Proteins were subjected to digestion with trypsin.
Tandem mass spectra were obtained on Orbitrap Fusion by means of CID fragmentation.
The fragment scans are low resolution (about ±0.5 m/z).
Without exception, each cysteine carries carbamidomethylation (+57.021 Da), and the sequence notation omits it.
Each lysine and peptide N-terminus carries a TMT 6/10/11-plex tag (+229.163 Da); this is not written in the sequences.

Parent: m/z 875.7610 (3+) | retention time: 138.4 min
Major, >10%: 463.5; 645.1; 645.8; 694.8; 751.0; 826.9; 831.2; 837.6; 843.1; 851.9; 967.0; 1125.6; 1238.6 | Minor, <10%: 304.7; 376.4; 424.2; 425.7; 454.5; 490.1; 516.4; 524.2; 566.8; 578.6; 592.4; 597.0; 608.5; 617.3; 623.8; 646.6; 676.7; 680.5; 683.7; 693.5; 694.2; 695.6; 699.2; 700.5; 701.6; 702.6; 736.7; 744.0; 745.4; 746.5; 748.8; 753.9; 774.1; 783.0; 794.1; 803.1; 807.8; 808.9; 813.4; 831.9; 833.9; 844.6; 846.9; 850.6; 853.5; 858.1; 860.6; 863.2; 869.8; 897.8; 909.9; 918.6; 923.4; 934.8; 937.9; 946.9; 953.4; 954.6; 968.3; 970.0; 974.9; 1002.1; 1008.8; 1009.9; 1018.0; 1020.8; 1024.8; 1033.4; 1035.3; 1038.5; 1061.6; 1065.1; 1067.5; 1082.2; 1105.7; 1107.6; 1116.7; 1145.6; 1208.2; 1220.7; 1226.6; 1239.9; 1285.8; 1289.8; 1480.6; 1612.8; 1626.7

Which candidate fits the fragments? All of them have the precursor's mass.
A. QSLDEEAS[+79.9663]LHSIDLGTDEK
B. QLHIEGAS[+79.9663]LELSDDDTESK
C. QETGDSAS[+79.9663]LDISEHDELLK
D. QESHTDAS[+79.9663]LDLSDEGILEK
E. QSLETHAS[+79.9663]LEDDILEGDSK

B - QLHIEGAS[+79.9663]LELSDDDTESK. How many b and y ions does each candidate match? 5 for A, 24 for B, 6 for C, 5 for D and 10 for E.

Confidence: 99%
Fragment assignments: y1 +K at 376.4, y2 +S at 463.5, y3 +E at 592.4, y4 +T at 693.5, y7 +DDD at 1038.5, y8 +S at 1125.6, y9 +L at 1238.6, b3 +QLH at 608.5, b5 +IE at 850.6, b8 +GAS[+79.9663] at 1145.6, b10 2+ +LE at 694.8, b11 2+ +L at 751.0, b13 2+ +SD at 851.9, b15 2+ +DD at 967.0, b17 2+ +TE at 1082.2, y8-H2O at 1107.6, b10-H3PO4 at 1289.8, b10-H3PO4 2+ at 645.8, b12-H3PO4 2+ at 745.4, b13-H3PO4 2+ at 803.1, b14-H3PO4 2+ at 860.6, b16-H2O 2+ at 1008.8, precursor-H3PO4 3+ at 843.1